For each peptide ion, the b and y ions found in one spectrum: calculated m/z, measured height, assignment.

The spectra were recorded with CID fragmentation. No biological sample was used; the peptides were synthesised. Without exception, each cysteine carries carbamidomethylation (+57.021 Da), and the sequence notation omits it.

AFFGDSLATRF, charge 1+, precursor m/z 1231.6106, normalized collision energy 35
494.27  20 y4
538.23  20 b5
607.36  30 y5
694.39  999 y6
738.35  30 b7
809.42  30 y7
866.44  20 y8
1013.51  40 y9
1066.53  230 b10
1160.57  10 y10

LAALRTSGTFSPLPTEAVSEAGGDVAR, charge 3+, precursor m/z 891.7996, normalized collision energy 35
345.22  110 y3
369.25  30 b4
460.25  90 y4
480.74  20 y10²⁺
516.26  10 y11²⁺
517.27  300 y5
525.35  60 b5
553.30  70 b11²⁺
574.29  999 y6
580.78  10 y12²⁺
601.83  90 b12²⁺
626.40  80 b6
631.30  10 y13²⁺
645.33  629 y7
658.37  330 b13²⁺
679.83  869 y14²⁺
706.90  30 b14²⁺
713.43  70 b7
736.37  30 y15²⁺
757.42  70 b15²⁺
770.45  50 b8
774.37  330 y8
784.90  450 y16²⁺
821.94  230 b16²⁺
828.42  400 y17²⁺
857.46  220 b17²⁺
861.41  929 y9
871.50  210 b9
901.95  20 y18²⁺
907.00  280 b18²⁺
950.51  260 b19²⁺
952.47  50 y19²⁺
960.47  380 y10
980.98  30 y20²⁺
1015.03  420 b20²⁺
1018.57  250 b10
1024.50  90 y21²⁺
1031.51  200 y11
1050.55  759 b21²⁺
1075.02  30 y22²⁺
1079.06  390 b22²⁺
1105.60  300 b11
1107.57  240 b23²⁺
1153.07  30 y23²⁺
1160.55  70 y12
1165.09  140 b24²⁺
1202.65  50 b12
1209.62  30 y24²⁺
1214.62  170 b25²⁺
1245.14  50 y25²⁺
1250.14  190 b26²⁺
1261.60  50 y13
1280.65  20 y26²⁺
1315.74  559 b13
1358.65  400 y14
1471.74  20 y15
1513.84  10 b15
1568.79  50 y16
1655.82  10 y17
1812.99  10 b18

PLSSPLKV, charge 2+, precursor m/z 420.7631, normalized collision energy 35
211.14  280 b2
228.66  20 y4²⁺
246.18  90 y2
298.18  70 b3
362.22  60 b7²⁺
385.21  70 b4
456.32  100 y4
482.26  20 b5
543.35  80 y5
595.34  250 b6
630.38  999 y6
723.44  100 b7
743.47  120 y7

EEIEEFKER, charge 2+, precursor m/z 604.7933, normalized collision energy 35
175.12  70 y1
259.09  180 b2
304.16  110 y2
354.69  20 y5²⁺
372.18  70 b3
419.21  80 y6²⁺
432.26  260 y3
475.75  999 y7²⁺
501.22  50 b4
540.27  150 y8²⁺
579.32  460 y4
630.26  30 b5
708.37  380 y5
777.33  30 b6
837.41  450 y6
905.43  20 b7
950.49  210 y7
1034.47  50 b8

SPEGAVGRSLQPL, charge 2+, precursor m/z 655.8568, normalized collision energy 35
229.15  290 y2
314.13  10 b3
357.21  30 y3
442.19  40 b5
470.30  10 y4
541.26  230 b6
557.33  20 y5
563.81  30 y11²⁺
590.31  180 b12²⁺
598.28  20 b7
612.34  30 y12²⁺
713.43  20 y6
754.38  50 b8
770.45  160 y7
841.42  20 b9
869.52  90 y8
940.56  20 y9
954.50  140 b10
997.58  40 y10
1082.56  999 b11
1126.62  10 y11

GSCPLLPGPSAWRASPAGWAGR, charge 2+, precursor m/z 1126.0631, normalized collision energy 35
402.14  77 b4
515.23  269 b5
546.28  115 y5
607.81  38 y11²⁺
628.31  192 b6
643.33  115 y12²⁺
690.35  77 b13²⁺
714.37  461 y7
725.87  154 b14²⁺
735.37  192 y14²⁺
763.88  77 y15²⁺
769.38  77 b15²⁺
782.39  115 b8
801.40  307 y8
812.41  999 y16²⁺
817.91  115 b16²⁺
853.43  77 b17²⁺
868.95  346 y17²⁺
872.44  577 y9
879.44  77 b9
881.94  115 b18²⁺
925.49  115 y18²⁺
966.47  115 b10
974.02  730 y19²⁺
974.98  230 b19²⁺
1010.50  115 b20²⁺
1028.54  115 y10
1037.51  154 b11
1039.01  230 b21²⁺
1054.04  307 y20²⁺
1097.55  960 y21²⁺
1214.62  115 y11
1285.65  77 y12
1379.69  269 b13
1450.73  192 b14
1469.74  77 y14
1526.76  77 y15
1537.76  346 b15
1623.81  577 y16
1634.81  115 b16
1705.85  77 b17
1762.87  115 b18

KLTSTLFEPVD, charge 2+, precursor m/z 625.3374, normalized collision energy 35
233.11  40 y2
330.17  500 y3
343.23  20 b3
430.27  10 b4
459.21  160 y4
460.76  40 b8²⁺
509.28  330 b9²⁺
531.31  80 b5
558.82  380 b10²⁺
606.28  90 y5
644.40  150 b6
719.36  60 y6
791.47  340 b7
820.41  30 y7
907.44  30 y8
920.51  999 b8
1008.49  20 y9
1116.63  40 b10

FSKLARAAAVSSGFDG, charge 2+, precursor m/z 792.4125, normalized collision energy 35
338.13  20 y3
395.16  20 y4
458.77  40 b9²⁺
476.29  70 b4
482.19  60 y5
508.31  30 b10²⁺
547.32  30 b5
551.82  20 b11²⁺
554.77  10 y12²⁺
569.22  300 y6
595.34  50 b12²⁺
623.85  100 b13²⁺
668.29  110 y7
675.36  90 y14²⁺
697.38  280 b14²⁺
703.42  60 b6
718.88  30 y15²⁺
739.33  110 y8
754.90  939 b15²⁺
774.46  260 b7
810.36  10 y9
845.50  280 b8
881.40  20 y10
916.54  260 b9
1015.60  999 b10
1037.50  60 y11
1102.64  150 b11
1108.54  100 y12
1189.67  50 b12
1221.62  70 y13
1246.69  40 b13

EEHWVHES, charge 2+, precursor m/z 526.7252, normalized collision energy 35
235.09  89 y2
259.09  25 b2
291.62  25 b4²⁺
329.15  25 y5²⁺
341.15  13 b5²⁺
372.15  266 y3
396.15  190 b3
397.68  721 y6²⁺
409.68  215 b6²⁺
462.20  670 y7²⁺
471.22  278 y4
474.20  999 b7²⁺
582.23  114 b4
657.30  455 y5
681.30  228 b5
794.36  164 y6
818.36  253 b6
923.40  38 y7

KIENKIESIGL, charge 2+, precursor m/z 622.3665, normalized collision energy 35
189.12  50 y2
242.19  80 b2
302.21  80 y3
363.73  20 b6²⁺
371.23  160 b3
380.23  10 y7²⁺
389.24  90 y4
428.25  90 b7²⁺
437.26  10 y8²⁺
471.77  130 b8²⁺
485.27  160 b4
501.78  110 y9²⁺
518.28  100 y5
528.31  679 b9²⁺
556.82  340 b10²⁺
558.32  60 y10²⁺
613.37  999 b5
631.37  30 y6
726.45  270 b6
759.46  130 y7
855.49  430 b7
873.50  250 y8
942.53  210 b8
1002.55  500 y9
1055.61  150 b9
1112.63  30 b10
1115.63  320 y10

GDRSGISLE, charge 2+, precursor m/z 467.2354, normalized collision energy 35
148.06  330 y1
173.06  90 b2
261.14  350 y2
329.16  70 b3
337.17  20 b7²⁺
348.18  270 y3
381.21  20 y7²⁺
393.71  460 b8²⁺
416.19  30 b4
438.72  90 y8²⁺
461.26  20 y4
473.21  20 b5
518.28  10 y5
586.29  699 b6
605.31  50 y6
673.33  669 b7
761.42  20 y7
786.41  999 b8

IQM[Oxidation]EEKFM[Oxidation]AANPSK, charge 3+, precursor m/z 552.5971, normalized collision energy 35
242.15  80 b2
331.20  20 y3
389.19  20 b3
441.21  30 y8²⁺
505.26  30 y9²⁺
516.28  30 y5
518.23  20 b4
535.24  30 b8²⁺
569.78  50 y10²⁺
587.31  40 y6
634.30  120 y11²⁺
647.27  10 b5
663.30  20 b11²⁺
707.82  999 y12²⁺
734.35  20 y7
771.85  60 y13²⁺

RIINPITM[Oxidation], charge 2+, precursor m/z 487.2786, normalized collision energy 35
166.05  300 y1
249.16  90 b4²⁺
267.10  719 y2
270.19  20 b2
297.69  40 b5²⁺
354.23  40 b6²⁺
380.18  20 y3
383.28  120 b3
404.76  100 b7²⁺
477.24  260 y4
497.32  330 b4
591.28  110 y5
594.37  40 b5
704.36  20 y6
707.46  999 b6
808.50  539 b7

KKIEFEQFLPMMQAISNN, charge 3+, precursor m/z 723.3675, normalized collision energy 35
334.14  40 y3
370.28  20 b3
388.22  20 b6²⁺
447.22  20 y4
452.25  40 b7²⁺
499.32  20 b4
518.26  30 y5
525.78  110 b8²⁺
582.33  989 b9²⁺
630.85  50 b10²⁺
646.39  70 b5
696.37  90 b11²⁺
761.89  60 b12²⁺
775.43  40 b6
777.36  40 y7
825.92  40 b13²⁺
861.44  160 b14²⁺
903.49  40 b7
908.40  50 y8
917.98  609 b15²⁺
961.50  999 b16²⁺
1005.45  420 y9
1018.52  450 b17²⁺
1020.50  30 y17²⁺
1118.53  50 y10
1265.60  20 y11